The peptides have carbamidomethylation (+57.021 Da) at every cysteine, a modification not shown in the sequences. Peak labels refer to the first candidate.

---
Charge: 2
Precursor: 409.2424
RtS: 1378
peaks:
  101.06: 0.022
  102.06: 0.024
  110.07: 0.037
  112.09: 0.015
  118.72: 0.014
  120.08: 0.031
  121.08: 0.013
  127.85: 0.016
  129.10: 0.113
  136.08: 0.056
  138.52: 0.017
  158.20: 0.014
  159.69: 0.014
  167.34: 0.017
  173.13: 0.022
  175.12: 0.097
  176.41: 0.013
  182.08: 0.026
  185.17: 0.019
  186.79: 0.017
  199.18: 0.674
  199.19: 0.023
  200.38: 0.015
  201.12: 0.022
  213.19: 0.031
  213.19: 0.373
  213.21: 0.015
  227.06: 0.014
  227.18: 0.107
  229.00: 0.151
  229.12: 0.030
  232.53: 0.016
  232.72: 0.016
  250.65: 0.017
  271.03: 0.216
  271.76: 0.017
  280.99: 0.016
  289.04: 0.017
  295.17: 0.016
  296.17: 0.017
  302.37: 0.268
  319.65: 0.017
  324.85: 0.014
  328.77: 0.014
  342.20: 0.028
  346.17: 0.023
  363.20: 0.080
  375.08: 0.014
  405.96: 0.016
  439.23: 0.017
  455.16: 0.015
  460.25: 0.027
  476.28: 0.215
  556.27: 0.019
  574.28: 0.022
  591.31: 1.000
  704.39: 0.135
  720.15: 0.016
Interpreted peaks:
- 175.12: y1
- 363.20: y3
- 476.28: y4
- 591.31: y5
- 704.39: y6
- 227.18: b2
- 342.20: b3
- 346.17: y3-NH3
- 574.28: y5-NH3
- 199.18: a2
- 173.13: internal-LS-CO
- 201.12: internal-LS
- 229.12: internal-ID
- 112.09: imm R-NH3
Plausible peptides:
  LIDLSTR (confident)
Modified residues: none
Monoisotopic mass: 816.4705 Da
Precursor error: -0.3 ppm
Intensity explained: 57%
Cleavages seen: 5 of 6
Neutral mass: 816.470 Da
Stretches of unproven order: S5-T6

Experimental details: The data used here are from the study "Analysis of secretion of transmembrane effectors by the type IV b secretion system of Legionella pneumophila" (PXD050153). Sample origin: Legionella pneumophila. Digestion: trypsin. Run on Q Exactive, fragmented with HCD.